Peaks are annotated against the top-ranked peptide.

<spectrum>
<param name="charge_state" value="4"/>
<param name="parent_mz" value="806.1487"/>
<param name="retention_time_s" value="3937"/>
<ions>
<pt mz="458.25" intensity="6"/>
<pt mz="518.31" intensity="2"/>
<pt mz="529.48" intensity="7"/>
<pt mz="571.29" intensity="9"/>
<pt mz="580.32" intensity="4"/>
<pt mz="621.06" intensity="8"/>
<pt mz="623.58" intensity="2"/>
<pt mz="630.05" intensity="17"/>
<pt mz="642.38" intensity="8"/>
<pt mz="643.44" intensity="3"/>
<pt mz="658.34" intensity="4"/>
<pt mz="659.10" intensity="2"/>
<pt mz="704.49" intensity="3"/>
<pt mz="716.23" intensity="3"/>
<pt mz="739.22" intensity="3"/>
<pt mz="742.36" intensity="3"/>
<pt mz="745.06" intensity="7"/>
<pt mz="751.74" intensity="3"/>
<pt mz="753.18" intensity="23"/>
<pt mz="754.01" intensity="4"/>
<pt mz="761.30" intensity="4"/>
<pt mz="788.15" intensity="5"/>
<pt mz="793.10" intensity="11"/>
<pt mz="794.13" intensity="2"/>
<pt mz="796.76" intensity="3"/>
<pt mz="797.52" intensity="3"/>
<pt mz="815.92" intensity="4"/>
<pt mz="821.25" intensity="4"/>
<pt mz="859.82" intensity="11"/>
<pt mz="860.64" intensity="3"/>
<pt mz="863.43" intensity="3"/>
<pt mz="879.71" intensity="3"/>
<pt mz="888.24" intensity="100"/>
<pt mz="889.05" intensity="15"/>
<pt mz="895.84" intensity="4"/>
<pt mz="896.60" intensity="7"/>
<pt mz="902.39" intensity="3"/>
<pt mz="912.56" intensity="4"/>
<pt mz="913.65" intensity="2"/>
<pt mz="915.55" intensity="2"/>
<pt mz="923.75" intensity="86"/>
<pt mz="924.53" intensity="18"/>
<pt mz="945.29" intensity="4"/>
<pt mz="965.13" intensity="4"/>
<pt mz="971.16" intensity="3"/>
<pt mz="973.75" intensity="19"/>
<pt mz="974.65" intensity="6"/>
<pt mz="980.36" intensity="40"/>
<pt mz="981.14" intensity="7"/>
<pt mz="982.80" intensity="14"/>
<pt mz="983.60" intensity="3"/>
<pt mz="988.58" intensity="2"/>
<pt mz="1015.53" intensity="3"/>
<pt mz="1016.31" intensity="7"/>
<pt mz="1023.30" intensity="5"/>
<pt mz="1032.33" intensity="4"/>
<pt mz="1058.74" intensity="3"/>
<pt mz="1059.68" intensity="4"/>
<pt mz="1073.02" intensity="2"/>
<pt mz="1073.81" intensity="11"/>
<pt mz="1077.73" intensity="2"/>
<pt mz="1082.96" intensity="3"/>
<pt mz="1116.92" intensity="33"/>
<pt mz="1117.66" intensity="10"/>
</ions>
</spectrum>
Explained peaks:
- 518.31: y5+
- 704.49: y7+ +SV
- 761.30: y8+ +G
- 982.80: y19++
- 630.05: b12++
- 980.36: b19++
- 973.75: y19-H2O++
First choice: VTRPN(deam)GGDLFTVGDAENITWTNTGSVGNSLK
Reliability: likely, 65%
Alternative assignments: anything else [unlikely, 35%]
Neutral mass: 3220.566 Da

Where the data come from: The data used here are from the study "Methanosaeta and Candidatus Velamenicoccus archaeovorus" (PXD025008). Enzyme used for proteolysis: trypsin. Run on LTQ Orbitrap Velos, fragmented with CID. MS2 resolution: low (0.5 m/z tolerance).